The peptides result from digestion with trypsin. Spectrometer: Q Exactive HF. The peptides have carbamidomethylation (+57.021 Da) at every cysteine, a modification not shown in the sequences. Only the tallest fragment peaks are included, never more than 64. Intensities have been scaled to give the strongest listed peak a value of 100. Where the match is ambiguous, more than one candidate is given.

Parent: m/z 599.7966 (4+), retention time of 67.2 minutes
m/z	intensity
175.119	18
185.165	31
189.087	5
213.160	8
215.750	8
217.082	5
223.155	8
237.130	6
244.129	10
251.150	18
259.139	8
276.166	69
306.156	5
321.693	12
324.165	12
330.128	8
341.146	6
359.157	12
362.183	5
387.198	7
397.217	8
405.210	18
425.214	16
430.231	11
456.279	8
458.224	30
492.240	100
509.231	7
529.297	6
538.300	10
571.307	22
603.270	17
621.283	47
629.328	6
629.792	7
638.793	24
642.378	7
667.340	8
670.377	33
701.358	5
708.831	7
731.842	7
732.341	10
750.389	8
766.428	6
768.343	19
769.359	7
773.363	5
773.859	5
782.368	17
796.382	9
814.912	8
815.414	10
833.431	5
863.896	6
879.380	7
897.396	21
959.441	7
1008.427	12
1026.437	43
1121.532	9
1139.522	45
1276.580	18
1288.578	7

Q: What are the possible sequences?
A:
  LVKDDVYTSVHLEEFESETR (99%)

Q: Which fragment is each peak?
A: 175.12 y1, 185.17 a2, 189.09 TS internal, 213.16 b2, 217.08 ES internal, 223.16 HL-CO internal, 244.13 KD internal, 251.15 HL internal, 259.14 y2-NH3, 276.17 y2, 306.16 SVH-H2O internal, 324.17 SVH internal, 330.13 DDV internal, 359.16 KDD internal, 387.20 y3-H2O, 405.21 y3, 425.21 TSVH internal, 456.28 b4, 458.22 VKDD internal, 492.24 y4, 509.23 HLEE internal, 571.31 b5, 603.27 y5-H2O, 621.28 y5, 629.33 b11++, 629.79 y10-H2O++, 638.79 y10++, 642.38 a6, 670.38 b6, 731.84 y12++, 732.34 y12++ M+1, 750.39 b13++, 773.36 y13-H2O++, 773.86 y13-NH3++, 782.37 y13++, 814.91 b14++, 815.41 b14++ M+1, 863.90 y14++, 879.38 y7-H2O, 897.40 y7, 1008.43 y8-H2O, 1026.44 y8, 1139.52 y9, 1276.58 y10

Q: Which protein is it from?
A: DNA-directed RNA polymerase subunit beta (rpoB, Q8DS46), residues 777 to 796.

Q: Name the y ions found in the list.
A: y1, y2, y3, y4, y5, y7, y8, y9, y10, y12, y13 and y14.